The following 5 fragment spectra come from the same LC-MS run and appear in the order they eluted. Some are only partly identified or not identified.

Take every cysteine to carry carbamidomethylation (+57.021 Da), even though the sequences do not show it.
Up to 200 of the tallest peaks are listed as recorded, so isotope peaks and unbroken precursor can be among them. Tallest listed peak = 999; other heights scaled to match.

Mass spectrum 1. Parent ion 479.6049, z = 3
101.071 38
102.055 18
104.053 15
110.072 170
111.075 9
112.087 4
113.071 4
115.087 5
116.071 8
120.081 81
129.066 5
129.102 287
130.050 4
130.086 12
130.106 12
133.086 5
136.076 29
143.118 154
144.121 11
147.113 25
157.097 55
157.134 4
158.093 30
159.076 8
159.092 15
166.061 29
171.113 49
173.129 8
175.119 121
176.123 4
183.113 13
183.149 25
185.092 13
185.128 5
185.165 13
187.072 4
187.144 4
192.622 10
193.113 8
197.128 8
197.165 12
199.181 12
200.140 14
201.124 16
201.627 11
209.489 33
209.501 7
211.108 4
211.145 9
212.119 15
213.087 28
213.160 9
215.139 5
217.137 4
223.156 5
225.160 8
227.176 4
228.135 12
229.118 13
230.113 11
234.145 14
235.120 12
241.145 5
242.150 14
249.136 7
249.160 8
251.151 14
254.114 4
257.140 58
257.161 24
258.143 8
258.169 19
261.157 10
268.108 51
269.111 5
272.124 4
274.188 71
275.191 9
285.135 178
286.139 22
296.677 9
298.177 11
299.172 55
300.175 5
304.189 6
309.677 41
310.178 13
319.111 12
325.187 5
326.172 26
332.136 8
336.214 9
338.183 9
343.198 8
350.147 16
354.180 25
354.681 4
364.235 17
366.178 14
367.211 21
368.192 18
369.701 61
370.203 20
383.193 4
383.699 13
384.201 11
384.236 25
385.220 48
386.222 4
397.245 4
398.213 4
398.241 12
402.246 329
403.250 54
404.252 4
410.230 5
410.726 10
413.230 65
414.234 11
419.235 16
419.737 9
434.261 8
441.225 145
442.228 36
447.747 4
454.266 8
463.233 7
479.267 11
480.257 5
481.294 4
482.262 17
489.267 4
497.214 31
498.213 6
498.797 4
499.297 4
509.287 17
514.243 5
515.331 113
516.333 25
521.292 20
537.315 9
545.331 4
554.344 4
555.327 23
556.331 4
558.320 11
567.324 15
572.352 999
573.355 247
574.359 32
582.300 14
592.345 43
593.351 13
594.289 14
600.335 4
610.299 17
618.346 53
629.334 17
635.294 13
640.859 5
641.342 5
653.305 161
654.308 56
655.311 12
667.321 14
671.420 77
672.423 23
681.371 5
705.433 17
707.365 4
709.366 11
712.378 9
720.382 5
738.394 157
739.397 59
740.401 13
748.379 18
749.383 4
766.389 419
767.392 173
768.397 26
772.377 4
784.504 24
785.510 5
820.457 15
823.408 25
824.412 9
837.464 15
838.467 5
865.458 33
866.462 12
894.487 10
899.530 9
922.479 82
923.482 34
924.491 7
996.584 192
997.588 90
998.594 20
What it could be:
* GVFHPDLVGIQVR 99%
Modifications: none | Matched intensity: 82% | From protein: Anthranilate phosphoribosyltransferase (trpD, Q0K6I1) | Location: 196-208
Peak assignments: 101.071 = imm Q, 110.072 = imm H, 111.075 = imm H 13C, 112.087 = imm R-NH3, 120.081 = imm F, 129.102 = a2, 130.106 = a2 13C, 143.118 = int GI-CO, 144.121 = int GI-CO 13C, 157.097 = b2, 158.093 = y1-NH3, 171.113 = int GI, 175.119 = y1, 176.123 = y1 13C, 185.092 = int PD-CO, 185.165 = int LV-CO, 193.113 = y3-NH3^2, 200.140 = int QV-CO, 201.124 = int DL-CO, 213.087 = int PD, 213.160 = int LV, 228.135 = int QV, 229.118 = int DL, 235.120 = int HP, 242.150 = int IQ, 257.140 = int FH-CO, 257.161 = y2-NH3, 258.143 = int FH-CO 13C, 258.169 = y4^2, 274.188 = y2, 275.191 = y2 13C, 285.135 = int FH, 286.139 = int FH 13C, 299.172 = int GIQ, 300.175 = int GIQ 13C, 326.172 = int PDL, 336.214 = y6^2, 350.147 = int HPD, 383.699 = b7^2, 384.201 = int VFH, 384.236 = y3-H2O, 385.220 = y3-NH3, 386.222 = y3-NH3 13C, 398.241 = int VGIQ, 402.246 = y3, 403.250 = y3 13C, 404.252 = y3 13C2, 413.230 = a4, 414.234 = a4 13C, 441.225 = b4, 442.228 = b4 13C, 463.233 = int HPDL, 482.262 = int PDLVG, 497.214 = int FHPD, 498.213 = int FHPD 13C, 498.797 = y9^2, 499.297 = y9^2 13C, 515.331 = y4, 516.333 = y4 13C, 555.327 = y5-NH3, 556.331 = y5-NH3 13C, 558.320 = y10-H2O^2, 567.324 = y10^2, 572.352 = y5, 573.355 = y5 13C, 574.359 = y5 13C2, 635.294 = b6-H2O, 640.859 = y11^2, 653.305 = b6, 654.308 = b6 13C, 655.311 = b6 13C2, 671.420 = y6, 672.423 = y6 13C, 738.394 = a7, 739.397 = a7 13C, 740.401 = a7 13C2, 748.379 = b7-H2O, 749.383 = b7-H2O 13C, 766.389 = b7, 767.392 = b7 13C, 768.397 = b7 13C2, 784.504 = y7, 785.510 = y7 13C, 837.464 = a8, 838.467 = a8 13C, 865.458 = b8, 866.462 = b8 13C, 894.487 = a9, 899.530 = y8, 922.479 = b9, 923.482 = b9 13C, 924.491 = b9 13C2, 996.584 = y9, 997.588 = y9 13C, 998.594 = y9 13C2

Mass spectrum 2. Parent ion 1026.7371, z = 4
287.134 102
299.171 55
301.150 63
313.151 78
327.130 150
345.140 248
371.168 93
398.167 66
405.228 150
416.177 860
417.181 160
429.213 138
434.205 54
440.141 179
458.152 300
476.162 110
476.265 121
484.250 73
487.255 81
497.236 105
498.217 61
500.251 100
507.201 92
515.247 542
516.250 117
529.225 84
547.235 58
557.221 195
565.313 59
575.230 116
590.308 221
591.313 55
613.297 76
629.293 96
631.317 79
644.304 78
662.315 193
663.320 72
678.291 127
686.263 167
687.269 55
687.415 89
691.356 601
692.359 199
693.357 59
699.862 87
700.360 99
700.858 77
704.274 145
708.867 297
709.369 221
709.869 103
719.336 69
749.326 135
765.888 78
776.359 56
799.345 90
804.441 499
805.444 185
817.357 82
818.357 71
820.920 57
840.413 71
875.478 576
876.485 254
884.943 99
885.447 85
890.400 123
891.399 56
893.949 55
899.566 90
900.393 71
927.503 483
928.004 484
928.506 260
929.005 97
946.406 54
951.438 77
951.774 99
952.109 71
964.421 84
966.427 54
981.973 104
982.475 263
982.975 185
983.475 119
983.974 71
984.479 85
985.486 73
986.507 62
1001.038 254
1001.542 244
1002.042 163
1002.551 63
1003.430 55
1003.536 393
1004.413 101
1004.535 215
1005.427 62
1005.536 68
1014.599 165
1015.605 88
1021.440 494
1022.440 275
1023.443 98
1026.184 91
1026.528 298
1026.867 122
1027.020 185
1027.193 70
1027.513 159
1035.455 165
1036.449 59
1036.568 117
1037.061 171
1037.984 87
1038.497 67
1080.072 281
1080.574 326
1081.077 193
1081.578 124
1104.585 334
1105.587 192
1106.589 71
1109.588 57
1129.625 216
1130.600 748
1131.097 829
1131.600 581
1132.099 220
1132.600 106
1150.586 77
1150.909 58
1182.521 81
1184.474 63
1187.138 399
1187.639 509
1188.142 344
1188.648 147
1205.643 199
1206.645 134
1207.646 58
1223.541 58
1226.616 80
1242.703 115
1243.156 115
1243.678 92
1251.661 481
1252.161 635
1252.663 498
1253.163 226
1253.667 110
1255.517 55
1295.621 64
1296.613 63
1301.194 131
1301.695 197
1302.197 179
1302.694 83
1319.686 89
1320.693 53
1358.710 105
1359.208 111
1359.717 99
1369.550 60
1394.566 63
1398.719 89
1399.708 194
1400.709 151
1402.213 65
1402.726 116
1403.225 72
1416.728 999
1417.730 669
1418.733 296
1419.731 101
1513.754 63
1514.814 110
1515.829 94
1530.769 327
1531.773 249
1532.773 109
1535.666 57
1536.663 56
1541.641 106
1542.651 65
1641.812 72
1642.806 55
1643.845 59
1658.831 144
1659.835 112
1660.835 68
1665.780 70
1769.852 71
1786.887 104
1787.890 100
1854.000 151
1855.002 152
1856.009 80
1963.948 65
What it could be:
* DTQAVFGGNMPSGCLYASQAFIQQNPNTTQALTNAMVR isolated at M+2 98%
Modifications: only the fixed ones | Matched intensity: 43% | From protein: ABC-type transporter, periplasmic component (H16_A2383, Q0K943) | Location: 221-258
Peak assignments: 287.134 = int ASQ, 299.171 = int QAV, 301.150 = int TQA, 313.151 = int PNT, 327.130 = b3-H2O, 345.140 = b3, 371.168 = int QQN, 398.167 = b4-H2O, 405.228 = y3, 416.177 = b4, 417.181 = b4 13C, 434.205 = int SQAF, 476.265 = y4, 484.250 = int IQQN, 497.236 = b5-H2O, 498.217 = b5-NH3, 515.247 = b5, 516.250 = b5 13C, 590.308 = y5, 591.313 = y5 13C, 613.297 = int PNTTQA, 644.304 = b6-H2O, 662.315 = b6, 663.320 = b6 13C, 678.291 = int PSGCLY, 691.356 = y6, 692.359 = y6 13C, 693.357 = y6 13C2, 699.862 = y13-H2O^2, 700.360 = y13-NH3^2, 700.858 = y13-NH3^2 13C, 708.867 = y13^2, 709.369 = y13^2 13C, 709.869 = y13^2 13C2, 719.336 = b7, 765.888 = y14^2, 776.359 = b8, 804.441 = y7, 805.444 = y7 13C, 820.920 = y15-H2O^2, 875.478 = y8, 876.485 = y8 13C, 884.943 = y16-H2O^2, 885.447 = y16-H2O^2 13C, 890.400 = b9, 891.399 = b9 13C, 893.949 = y16^2, 986.507 = y9-NH3, 1003.430 = b10-H2O, 1003.536 = y9, 1004.413 = b10-NH3, 1004.535 = y9 13C, 1005.536 = y9 13C2, 1021.440 = b10, 1022.440 = b10 13C, 1023.443 = b10 13C2, 1104.585 = y10, 1105.587 = y10 13C, 1106.589 = y10 13C2, 1398.719 = y13-H2O, 1399.708 = y13-NH3, 1400.709 = y13-NH3 13C, 1416.728 = y13, 1417.730 = y13 13C, 1418.733 = y13 13C2, 1419.731 = y13 13C3, 1513.754 = y14-NH3, 1530.769 = y14, 1531.773 = y14 13C, 1532.773 = y14 13C2, 1535.666 = b15, 1536.663 = b15 13C, 1641.812 = y15-NH3, 1642.806 = y15-NH3 13C, 1658.831 = y15, 1659.835 = y15 13C, 1660.835 = y15 13C2, 1769.852 = y16-NH3, 1786.887 = y16, 1787.890 = y16 13C

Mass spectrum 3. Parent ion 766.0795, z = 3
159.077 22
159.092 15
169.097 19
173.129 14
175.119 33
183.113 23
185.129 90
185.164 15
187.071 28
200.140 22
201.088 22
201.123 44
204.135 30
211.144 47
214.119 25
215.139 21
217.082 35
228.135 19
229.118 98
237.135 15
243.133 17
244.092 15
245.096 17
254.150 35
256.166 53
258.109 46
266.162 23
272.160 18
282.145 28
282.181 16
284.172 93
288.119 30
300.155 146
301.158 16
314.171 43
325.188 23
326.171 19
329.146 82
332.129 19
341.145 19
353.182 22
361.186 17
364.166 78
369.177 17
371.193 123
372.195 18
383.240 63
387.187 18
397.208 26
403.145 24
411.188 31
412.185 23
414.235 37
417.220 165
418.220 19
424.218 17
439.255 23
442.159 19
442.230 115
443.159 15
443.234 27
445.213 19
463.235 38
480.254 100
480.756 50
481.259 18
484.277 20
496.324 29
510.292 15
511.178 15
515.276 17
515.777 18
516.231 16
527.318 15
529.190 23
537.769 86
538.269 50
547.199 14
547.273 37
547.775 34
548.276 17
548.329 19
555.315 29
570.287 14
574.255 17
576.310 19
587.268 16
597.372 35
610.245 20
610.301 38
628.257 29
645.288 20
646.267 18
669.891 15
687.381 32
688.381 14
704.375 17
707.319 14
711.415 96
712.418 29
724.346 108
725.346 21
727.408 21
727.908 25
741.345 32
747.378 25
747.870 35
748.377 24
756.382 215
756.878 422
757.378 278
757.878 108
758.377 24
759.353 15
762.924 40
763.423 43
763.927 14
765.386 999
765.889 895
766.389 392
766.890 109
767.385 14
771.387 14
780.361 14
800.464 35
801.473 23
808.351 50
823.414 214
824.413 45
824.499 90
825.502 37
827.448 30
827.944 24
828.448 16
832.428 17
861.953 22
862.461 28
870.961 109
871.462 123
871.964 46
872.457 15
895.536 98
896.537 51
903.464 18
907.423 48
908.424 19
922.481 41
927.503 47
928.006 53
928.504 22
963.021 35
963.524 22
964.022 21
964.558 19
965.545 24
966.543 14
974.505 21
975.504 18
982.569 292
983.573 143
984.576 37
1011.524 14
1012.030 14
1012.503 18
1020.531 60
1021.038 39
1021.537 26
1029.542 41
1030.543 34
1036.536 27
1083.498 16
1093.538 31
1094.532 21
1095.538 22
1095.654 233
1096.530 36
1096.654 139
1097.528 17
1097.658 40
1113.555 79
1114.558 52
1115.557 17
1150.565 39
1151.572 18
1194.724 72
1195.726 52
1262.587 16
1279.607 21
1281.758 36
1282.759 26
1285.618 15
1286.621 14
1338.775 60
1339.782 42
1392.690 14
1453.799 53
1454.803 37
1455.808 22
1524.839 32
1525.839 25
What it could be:
* AALDALSEADGSVLSALNTIVHK isolated at M+1 99%
Modifications: none | Matched intensity: 35% | From protein: DNA repair protein RecN (recN, Q0KCJ9) | Location: 232-254
Peak assignments: 244.092 = int ADG, 254.150 = int ALS-H2O, 256.166 = b3, 266.162 = y2-H2O, 272.160 = int ALS, 284.172 = y2, 288.119 = int SEA, 300.155 = int ALD, 301.158 = int ALD 13C, 353.182 = b4-H2O, 371.193 = b4, 372.195 = b4 13C, 383.240 = y3, 387.187 = int DALS, 403.145 = int SEAD, 414.235 = a5, 424.218 = b5-H2O, 442.230 = b5, 443.234 = b5 13C, 496.324 = y4, 527.318 = a6, 548.329 = y10^2, 555.315 = b6, 597.372 = y5, 669.891 = y13^2, 711.415 = y6, 712.418 = y6 13C, 727.408 = y14^2, 727.908 = y14^2 13C, 762.924 = y15^2, 763.423 = y15^2 13C, 763.927 = y15^2 13C2, 771.387 = b8, 824.499 = y7, 825.502 = y7 13C, 827.448 = y16^2, 827.944 = y16^2 13C, 828.448 = y16^2 13C2, 861.953 = y17-H2O^2, 862.461 = y17-H2O^2 13C, 870.961 = y17^2, 871.462 = y17^2 13C, 871.964 = y17^2 13C2, 895.536 = y8, 896.537 = y8 13C, 927.503 = y18^2, 928.006 = y18^2 13C, 928.504 = y18^2 13C2, 963.021 = y19^2, 963.524 = y19^2 13C, 964.022 = y19^2 13C2, 964.558 = y9-H2O, 965.545 = y9-NH3, 966.543 = y9-NH3 13C, 982.569 = y9, 983.573 = y9 13C, 984.576 = y9 13C2, 1011.524 = y20-H2O^2, 1012.030 = y20-H2O^2 13C, 1020.531 = y20^2, 1021.038 = y20^2 13C, 1021.537 = y20^2 13C2, 1083.498 = b12-H2O, 1095.654 = y10, 1096.654 = y10 13C, 1097.658 = y10 13C2, 1194.724 = y11, 1195.726 = y11 13C, 1281.758 = y12, 1282.759 = y12 13C, 1338.775 = y13, 1339.782 = y13 13C, 1453.799 = y14, 1454.803 = y14 13C, 1455.808 = y14 13C2, 1524.839 = y15, 1525.839 = y15 13C

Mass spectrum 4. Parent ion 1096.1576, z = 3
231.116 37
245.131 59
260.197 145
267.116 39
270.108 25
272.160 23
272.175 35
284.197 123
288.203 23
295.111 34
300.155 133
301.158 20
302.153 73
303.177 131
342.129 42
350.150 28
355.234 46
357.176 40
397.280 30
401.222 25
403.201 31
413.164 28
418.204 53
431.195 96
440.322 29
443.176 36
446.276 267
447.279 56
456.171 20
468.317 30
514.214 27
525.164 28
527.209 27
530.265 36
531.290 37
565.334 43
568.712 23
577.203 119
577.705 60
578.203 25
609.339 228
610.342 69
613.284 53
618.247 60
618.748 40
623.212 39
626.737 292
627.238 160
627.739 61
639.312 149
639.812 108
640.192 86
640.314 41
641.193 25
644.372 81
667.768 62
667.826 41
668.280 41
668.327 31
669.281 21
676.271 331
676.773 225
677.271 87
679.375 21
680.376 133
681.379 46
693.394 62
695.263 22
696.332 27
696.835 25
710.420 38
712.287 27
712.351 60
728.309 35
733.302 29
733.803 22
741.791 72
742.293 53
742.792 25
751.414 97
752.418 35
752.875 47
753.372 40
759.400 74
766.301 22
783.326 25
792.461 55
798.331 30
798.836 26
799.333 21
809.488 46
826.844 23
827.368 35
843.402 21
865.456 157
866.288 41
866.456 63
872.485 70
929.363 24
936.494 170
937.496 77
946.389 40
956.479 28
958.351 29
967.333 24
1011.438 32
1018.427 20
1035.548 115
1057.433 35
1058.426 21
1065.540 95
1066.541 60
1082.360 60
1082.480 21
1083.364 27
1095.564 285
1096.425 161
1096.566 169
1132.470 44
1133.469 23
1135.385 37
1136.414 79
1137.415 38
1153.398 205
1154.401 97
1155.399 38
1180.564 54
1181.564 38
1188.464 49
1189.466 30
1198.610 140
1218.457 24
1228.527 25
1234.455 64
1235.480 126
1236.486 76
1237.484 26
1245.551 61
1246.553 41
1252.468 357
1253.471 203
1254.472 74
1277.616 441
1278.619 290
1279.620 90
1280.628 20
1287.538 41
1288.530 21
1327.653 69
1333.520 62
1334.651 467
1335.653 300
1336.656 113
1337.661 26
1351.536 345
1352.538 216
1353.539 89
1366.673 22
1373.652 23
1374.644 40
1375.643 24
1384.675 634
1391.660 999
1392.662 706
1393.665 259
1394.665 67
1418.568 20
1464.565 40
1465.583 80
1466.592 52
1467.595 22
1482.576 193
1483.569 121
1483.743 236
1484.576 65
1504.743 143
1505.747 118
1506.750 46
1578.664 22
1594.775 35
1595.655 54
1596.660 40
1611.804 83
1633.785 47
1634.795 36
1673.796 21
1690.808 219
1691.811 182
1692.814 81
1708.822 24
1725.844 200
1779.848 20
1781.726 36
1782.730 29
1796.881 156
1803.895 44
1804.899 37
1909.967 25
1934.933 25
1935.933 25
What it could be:
* M[Oxidation]FN[Deamidated]DDPETDAVVMIGEIGGPDEANAAYWIK isolated at M+1 90%
Modifications: oxidation on M1 and deamidation on N3 | Matched intensity: 56% | From protein: Succinate--CoA ligase [ADP-forming] subunit alpha (sucD, Q0KE74) | Location: 199-228
Peak assignments: 231.116 = int VM, 245.131 = int MI, 260.197 = y2, 267.116 = a2, 270.108 = int GPD, 295.111 = b2, 300.155 = int IGE, 301.158 = int IGE 13C, 302.153 = int MIG, 342.129 = int DPE, 350.150 = int YW, 357.176 = int GEIG, 401.222 = int AVVM, 413.164 = int PDEA, 431.195 = int MIGE, 443.176 = int DPET, 446.276 = y3, 447.279 = y3 13C, 514.214 = int PETDA, 525.164 = b4, 527.209 = int PDEAN, 609.339 = y4, 610.342 = y4 13C, 613.284 = int PETDAV, 639.312 = y11^2, 639.812 = y11^2 13C, 640.192 = b5, 640.314 = y11^2 13C2, 641.193 = b5 13C, 667.826 = y12^2, 668.327 = y12^2 13C, 680.376 = y5, 681.379 = y5 13C, 696.332 = y13^2, 696.835 = y13^2 13C, 751.414 = y6, 752.418 = y6 13C, 752.875 = y14^2, 753.372 = y14^2 13C, 865.456 = y7, 866.288 = b7, 866.456 = y7 13C, 936.494 = y8, 937.496 = y8 13C, 967.333 = b8, 1065.540 = y9, 1066.541 = y9 13C, 1082.360 = b9, 1083.364 = b9 13C, 1135.385 = b10-H2O, 1153.398 = b10, 1154.401 = b10 13C, 1155.399 = b10 13C2, 1180.564 = y10, 1181.564 = y10 13C, 1188.464 = b11-CH4SO, 1189.466 = b11-CH4SO 13C, 1234.455 = b11-H2O, 1252.468 = b11, 1253.471 = b11 13C, 1254.472 = b11 13C2, 1277.616 = y11, 1278.619 = y11 13C, 1279.620 = y11 13C2, 1280.628 = y11 13C3, 1287.538 = b12-CH4SO, 1288.530 = b12-CH4SO 13C, 1333.520 = b12-H2O, 1351.536 = b12, 1352.538 = b12 13C, 1353.539 = b12 13C2, 1373.652 = y13-H2O, 1374.644 = y13-NH3, 1375.643 = y13-NH3 13C, 1391.660 = y13, 1392.662 = y13 13C, 1393.665 = y13 13C2, 1394.665 = y13 13C3, 1464.565 = b13-H2O, 1482.576 = b13, 1483.569 = b13 13C, 1484.576 = b13 13C2, 1504.743 = y14, 1505.747 = y14 13C, 1506.750 = y14 13C2, 1595.655 = b14, 1596.660 = b14 13C, 1633.785 = y15, 1634.795 = y15 13C, 1690.808 = y16, 1691.811 = y16 13C, 1692.814 = y16 13C2, 1781.726 = b16, 1782.730 = b16 13C, 1803.895 = y17, 1804.899 = y17 13C, 1934.933 = y18, 1935.933 = y18 13C

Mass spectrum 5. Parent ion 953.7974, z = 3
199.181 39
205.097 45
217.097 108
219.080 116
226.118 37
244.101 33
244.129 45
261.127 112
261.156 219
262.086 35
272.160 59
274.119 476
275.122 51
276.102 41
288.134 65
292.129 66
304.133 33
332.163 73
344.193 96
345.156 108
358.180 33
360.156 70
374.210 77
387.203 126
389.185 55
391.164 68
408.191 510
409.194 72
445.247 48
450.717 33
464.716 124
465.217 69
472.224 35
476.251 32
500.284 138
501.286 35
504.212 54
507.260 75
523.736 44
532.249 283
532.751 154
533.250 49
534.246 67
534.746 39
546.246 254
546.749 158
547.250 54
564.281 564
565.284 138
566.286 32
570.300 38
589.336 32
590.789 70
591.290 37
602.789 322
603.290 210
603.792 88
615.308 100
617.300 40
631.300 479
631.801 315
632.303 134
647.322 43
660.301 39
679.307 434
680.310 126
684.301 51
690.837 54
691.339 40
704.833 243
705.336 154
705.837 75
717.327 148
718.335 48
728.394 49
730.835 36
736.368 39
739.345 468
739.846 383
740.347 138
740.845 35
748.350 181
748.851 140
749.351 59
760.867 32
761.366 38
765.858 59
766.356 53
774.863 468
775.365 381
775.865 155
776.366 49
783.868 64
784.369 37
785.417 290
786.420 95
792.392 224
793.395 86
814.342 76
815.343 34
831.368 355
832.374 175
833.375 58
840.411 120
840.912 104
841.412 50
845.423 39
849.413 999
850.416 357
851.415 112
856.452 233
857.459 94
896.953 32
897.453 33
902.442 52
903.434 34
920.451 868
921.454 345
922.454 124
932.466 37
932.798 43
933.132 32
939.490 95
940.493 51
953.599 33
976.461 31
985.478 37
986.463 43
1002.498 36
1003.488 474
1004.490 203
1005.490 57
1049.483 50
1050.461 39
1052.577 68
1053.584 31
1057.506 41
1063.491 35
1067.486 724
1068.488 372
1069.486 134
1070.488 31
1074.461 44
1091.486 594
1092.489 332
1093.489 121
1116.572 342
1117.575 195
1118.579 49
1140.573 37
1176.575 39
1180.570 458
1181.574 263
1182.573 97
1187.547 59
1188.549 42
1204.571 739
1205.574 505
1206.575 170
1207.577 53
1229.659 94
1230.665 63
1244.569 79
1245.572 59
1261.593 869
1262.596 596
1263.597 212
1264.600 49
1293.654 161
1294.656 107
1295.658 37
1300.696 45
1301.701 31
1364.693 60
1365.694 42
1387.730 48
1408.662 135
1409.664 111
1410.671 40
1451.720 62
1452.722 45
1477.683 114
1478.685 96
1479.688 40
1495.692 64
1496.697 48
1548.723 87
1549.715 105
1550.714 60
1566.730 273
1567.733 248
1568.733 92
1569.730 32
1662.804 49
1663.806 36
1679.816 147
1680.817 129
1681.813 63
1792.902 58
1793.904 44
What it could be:
* PFDPLM[Oxidation]NPYLGFSALLMAGLDGVM[Dioxidation]NK 70%
Peak assignments: 244.129 = y2-NH3, 261.156 = y2, 272.160 = int SAL, 274.119 = int GFS-H2O, 275.122 = int GFS-H2O 13C, 292.129 = int GFS, 332.163 = a3, 358.180 = int PLM[Oxidation], 360.156 = b3, 374.210 = int PYL, 472.224 = int PLM[Oxidation]N, 534.246 = y10^2, 534.746 = y10^2 13C, 590.789 = y11^2, 591.290 = y11^2 13C, 717.327 = b6, 718.335 = b6 13C, 814.342 = b7-NH3, 815.343 = b7-NH3 13C, 831.368 = b7, 832.374 = b7 13C, 833.375 = b7 13C2, 932.466 = prec-CH4SO^3, 932.798 = prec-CH4SO^3 13C, 933.132 = prec-CH4SO^3 13C2, 1049.483 = y10-H2O, 1050.461 = y10-NH3, 1063.491 = a9, 1067.486 = y10, 1068.488 = y10 13C, 1069.486 = y10 13C2, 1070.488 = y10 13C3, 1074.461 = b9-NH3, 1091.486 = b9, 1092.489 = b9 13C, 1093.489 = b9 13C2, 1140.573 = b10-CH4SO, 1176.575 = a10, 1180.570 = y11, 1181.574 = y11 13C, 1182.573 = y11 13C2, 1187.547 = b10-NH3, 1188.549 = b10-NH3 13C, 1204.571 = b10, 1205.574 = b10 13C, 1206.575 = b10 13C2, 1207.577 = b10 13C3, 1244.569 = b11-NH3, 1245.572 = b11-NH3 13C, 1261.593 = b11, 1262.596 = b11 13C, 1263.597 = b11 13C2, 1264.600 = b11 13C3, 1293.654 = y12, 1294.656 = y12 13C, 1295.658 = y12 13C2, 1364.693 = y13, 1365.694 = y13 13C, 1408.662 = b12, 1409.664 = b12 13C, 1410.671 = b12 13C2, 1451.720 = y14, 1452.722 = y14 13C, 1477.683 = b13-H2O, 1478.685 = b13-H2O 13C, 1479.688 = b13-H2O 13C2, 1495.692 = b13, 1496.697 = b13 13C, 1548.723 = b14-H2O, 1549.715 = b14-NH3, 1550.714 = b14-NH3 13C, 1566.730 = b14, 1567.733 = b14 13C, 1568.733 = b14 13C2, 1569.730 = b14 13C3, 1679.816 = b15, 1680.817 = b15 13C, 1681.813 = b15 13C2, 1792.902 = b16, 1793.904 = b16 13C

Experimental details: Taxonomy: Cupriavidus necator H16. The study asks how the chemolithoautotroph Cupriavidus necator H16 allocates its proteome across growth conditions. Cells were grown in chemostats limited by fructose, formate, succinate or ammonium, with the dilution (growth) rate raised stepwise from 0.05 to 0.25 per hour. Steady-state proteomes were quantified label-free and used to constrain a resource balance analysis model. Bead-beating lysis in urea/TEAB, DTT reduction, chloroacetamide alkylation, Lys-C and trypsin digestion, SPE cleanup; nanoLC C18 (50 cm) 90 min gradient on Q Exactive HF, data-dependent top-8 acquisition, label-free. Sample conditions: strain: H16 (DSM 428); genome: GCA_000009285.2; material: whole cells; setting: chemostat steady state; medium: minimal medium, ammonium limitation (fructose carbon source); dilution rate: 0.25 per hour. Enzyme: trypsin. The instrument was Q Exactive HF, and the fragmentation method was HCD.